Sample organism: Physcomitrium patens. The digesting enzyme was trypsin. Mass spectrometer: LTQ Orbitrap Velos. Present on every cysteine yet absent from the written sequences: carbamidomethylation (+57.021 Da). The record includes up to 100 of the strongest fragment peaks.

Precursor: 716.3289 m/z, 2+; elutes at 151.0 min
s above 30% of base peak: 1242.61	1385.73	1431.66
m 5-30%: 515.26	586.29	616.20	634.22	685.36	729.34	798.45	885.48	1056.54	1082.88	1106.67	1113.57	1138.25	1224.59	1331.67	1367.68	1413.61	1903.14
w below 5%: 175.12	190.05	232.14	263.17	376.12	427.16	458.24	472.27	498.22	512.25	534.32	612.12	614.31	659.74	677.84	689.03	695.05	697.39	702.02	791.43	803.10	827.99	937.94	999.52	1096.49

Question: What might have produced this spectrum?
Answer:
  [Acetyl]-M[Oxidation]EGGNSLVAGPEGR | almost certain, 99%

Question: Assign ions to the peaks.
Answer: 1431.66 p | 1242.61 y13 | 586.29 y6 | 685.36 y7 | 885.48 y9 | 1113.57 y12 | 515.26 y5 | 798.45 y8 | 1056.54 y11 | 1224.59 y13-H2O | 616.20 b6-H2O | 634.22 b6 | 999.52 y10 | 190.05 b1 | 498.22 y5-NH3 | 376.12 b3 | 175.12 y1 | 458.24 y4 | 232.14 y2

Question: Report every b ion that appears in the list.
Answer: b1, b3 and b6.